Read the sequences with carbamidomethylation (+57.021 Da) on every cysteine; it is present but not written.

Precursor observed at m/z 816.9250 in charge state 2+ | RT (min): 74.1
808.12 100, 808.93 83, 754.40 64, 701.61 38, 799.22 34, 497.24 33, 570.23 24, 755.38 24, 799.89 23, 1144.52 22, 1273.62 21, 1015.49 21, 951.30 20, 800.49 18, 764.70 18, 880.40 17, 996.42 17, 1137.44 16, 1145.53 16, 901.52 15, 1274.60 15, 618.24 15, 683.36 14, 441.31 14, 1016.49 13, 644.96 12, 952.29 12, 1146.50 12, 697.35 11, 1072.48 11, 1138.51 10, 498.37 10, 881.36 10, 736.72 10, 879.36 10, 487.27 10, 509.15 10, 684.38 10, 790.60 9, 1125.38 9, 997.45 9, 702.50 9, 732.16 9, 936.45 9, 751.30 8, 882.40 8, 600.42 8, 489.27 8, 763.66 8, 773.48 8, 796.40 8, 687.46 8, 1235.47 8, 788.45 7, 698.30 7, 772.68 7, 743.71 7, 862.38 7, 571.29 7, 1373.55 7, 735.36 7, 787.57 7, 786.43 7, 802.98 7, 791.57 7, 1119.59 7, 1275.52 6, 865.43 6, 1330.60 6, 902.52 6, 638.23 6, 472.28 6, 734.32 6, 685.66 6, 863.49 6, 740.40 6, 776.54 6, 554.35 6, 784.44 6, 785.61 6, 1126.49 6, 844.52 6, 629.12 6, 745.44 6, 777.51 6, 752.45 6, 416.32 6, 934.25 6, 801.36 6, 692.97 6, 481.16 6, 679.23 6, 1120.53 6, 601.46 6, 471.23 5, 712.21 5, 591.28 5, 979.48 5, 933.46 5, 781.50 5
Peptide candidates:
1. CAKEENFGPIAGVIK (99%)
Chemical formula: C72H117N19O22S
Mass error: +0.8 ppm
Share of listed intensity explained: 36%
Bond coverage: 11 of 14
Observed mass: 1631.835 Da
Order not fixed by the main ion series: C1-A2, G12-V13, I14-K15
Labelled peaks:
416.32 → y4
487.27 → y5
600.42 → y6
697.35 → y7
754.40 → y8
901.52 → y9
1015.49 → y10
1144.52 → y11
1273.62 → y12
701.61 → y13++
489.27 → b4
618.24 → b5
732.16 → b6
879.36 → b7
936.45 → b8
1373.55 → b13
471.23 → b4-H2O
472.28 → b4-NH3
862.38 → b7-NH3
808.12 → precursor-H2O++
755.38 → y8 isotope
902.52 → y9 isotope
1016.49 → y10 isotope
1145.53 → y11 isotope

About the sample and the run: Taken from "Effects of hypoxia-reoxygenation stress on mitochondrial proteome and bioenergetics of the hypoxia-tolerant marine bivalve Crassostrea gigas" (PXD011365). The sample was obtained from Magallana gigas. The sample: material: gill mitochondria; extract: phosphoprotein-enriched mitochondrial proteins. Digestion protease: trypsin. Fragmentation used: CID. Fragment m/z values are accurate only to about 0.5.